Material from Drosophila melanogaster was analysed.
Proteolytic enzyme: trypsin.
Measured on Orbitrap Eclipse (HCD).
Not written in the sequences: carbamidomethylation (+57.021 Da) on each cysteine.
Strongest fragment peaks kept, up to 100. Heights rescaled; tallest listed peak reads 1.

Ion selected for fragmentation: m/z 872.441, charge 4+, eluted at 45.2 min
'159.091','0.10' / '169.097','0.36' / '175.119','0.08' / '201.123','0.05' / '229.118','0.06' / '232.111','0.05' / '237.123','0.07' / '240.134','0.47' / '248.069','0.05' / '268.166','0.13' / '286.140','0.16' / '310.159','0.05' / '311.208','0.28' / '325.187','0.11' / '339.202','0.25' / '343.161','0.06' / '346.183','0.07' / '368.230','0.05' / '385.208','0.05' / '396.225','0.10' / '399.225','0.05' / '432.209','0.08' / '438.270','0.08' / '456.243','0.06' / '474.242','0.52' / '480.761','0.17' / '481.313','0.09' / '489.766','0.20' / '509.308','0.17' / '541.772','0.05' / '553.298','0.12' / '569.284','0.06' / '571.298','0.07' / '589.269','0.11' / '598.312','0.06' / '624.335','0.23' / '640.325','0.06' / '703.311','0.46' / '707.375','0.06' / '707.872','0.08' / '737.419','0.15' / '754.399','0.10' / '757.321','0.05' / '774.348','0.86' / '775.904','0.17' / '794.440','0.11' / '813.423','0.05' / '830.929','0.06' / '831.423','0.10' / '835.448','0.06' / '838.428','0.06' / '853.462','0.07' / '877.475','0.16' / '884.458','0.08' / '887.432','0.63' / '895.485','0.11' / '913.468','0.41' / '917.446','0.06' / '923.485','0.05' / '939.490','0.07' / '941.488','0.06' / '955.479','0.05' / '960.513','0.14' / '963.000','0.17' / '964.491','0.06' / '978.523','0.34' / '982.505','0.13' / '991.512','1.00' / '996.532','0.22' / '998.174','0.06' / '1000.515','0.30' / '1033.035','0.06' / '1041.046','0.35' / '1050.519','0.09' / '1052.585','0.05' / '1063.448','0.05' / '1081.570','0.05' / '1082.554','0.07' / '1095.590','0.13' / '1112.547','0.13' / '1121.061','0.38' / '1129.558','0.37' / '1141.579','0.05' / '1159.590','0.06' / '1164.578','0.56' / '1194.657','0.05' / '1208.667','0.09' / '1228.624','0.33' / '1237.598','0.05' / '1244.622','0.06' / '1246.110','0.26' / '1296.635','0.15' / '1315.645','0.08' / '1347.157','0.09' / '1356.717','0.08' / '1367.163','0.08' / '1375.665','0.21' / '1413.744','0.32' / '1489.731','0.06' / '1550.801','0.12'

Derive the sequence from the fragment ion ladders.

Precursor: m/z 872.441; charge: 4+; neutral mass: 3485.735 Da.

y ions read from the C-terminal end; the starting point is water plus a proton (19.018):
y1 175.119: +156.101 = R
y3 346.183: +171.064 = a gap, perhaps G + N
y4 474.242: +128.059 = Q
y5 589.269: +115.027 = D
y6 703.311: +114.042 = N
y7 774.348: +71.037 = A
y8 887.432: +113.084 = L/I
y9 1000.515: +113.083 = L/I
y10 1129.558: +129.043 = E
y11 1228.624: +99.066 = V
y12 1356.717: +128.093 = K
y13 1413.744: +57.027 = G
y14 1550.801: +137.057 = H
MH+ exceeds the last y ion by 1935.94, corresponding to a gap, not read here

b ions: N-terminus first, starting mass one proton (1.007):
b2 169.097: +168.090 = a gap, perhaps A + P
b3 240.134: +71.037 = A
b4 339.202: +99.068 = V
b5 396.225: +57.023 = G
b6 509.308: +113.083 = L/I
b7 624.335: +115.027 = D
b8 737.419: +113.084 = L/I
b9 794.440: +57.021 = G
b10 895.485: +101.045 = T
b11 996.532: +101.047 = T
b12 1159.590: +163.058 = Y

From b 1159.590, y 1550.801 and the neutral mass: 777.36 = a gap, not read here

Partial sequence: [gap 168.090]AVGLDLGTTY[gap 777.36]HGKVELLANDQ[gap 171.064]R. L stands for leucine or isoleucine, which have the same mass.

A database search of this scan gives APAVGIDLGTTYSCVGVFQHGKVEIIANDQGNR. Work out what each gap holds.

The gap of 168.090 is AP, calculated 168.090.
The gap of 777.36 is SC(+57.02)VGVFQ, calculated 777.348.
The gap of 171.064 is GN, calculated 171.064.
Peptide mass: 3485.736 Da (calculated).

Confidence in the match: 95%
Labelled peaks:
169.10,b2
175.12,y1
201.12,ID-CO internal
229.12,ID internal
240.13,b3
248.07,SC internal
268.17,PAV internal
286.14,GID internal
311.21,a4
325.19,PAVG internal
339.20,b4
346.18,y3
368.23,a5
385.21,VGID internal
396.23,b5
399.23,GIDL internal
438.27,PAVGI internal
474.24,y4
481.31,a6
509.31,b6
553.30,PAVGID internal
589.27,y5
624.34,b7
703.31,y6
707.38,y13^2
707.87,y13^2 M+1
737.42,b8
757.32,y7-NH3
774.35,y7
775.90,y14^2
794.44,b9
830.93,y15-H2O^2
831.42,y15-NH3^2
877.48,b10-H2O
887.43,y8
895.49,b10
913.47,y16^2
917.45,y25^3
963.00,y17^2
978.52,b11-H2O
982.51,y9-H2O
991.51,y18^2
996.53,b11
1000.52,y9
1041.05,y19^2
1121.06,y20^2
1129.56,y10
1141.58,b12-H2O
1159.59,b12
1164.58,y21^2
1228.62,y11
1237.60,y22-NH3^2
1246.11,y22^2
1296.64,y23^2
1347.16,y24^2
1356.72,y12
1367.16,y25-NH3^2
1375.67,y25^2
1413.74,y13
1489.73,y27^2
1550.80,y14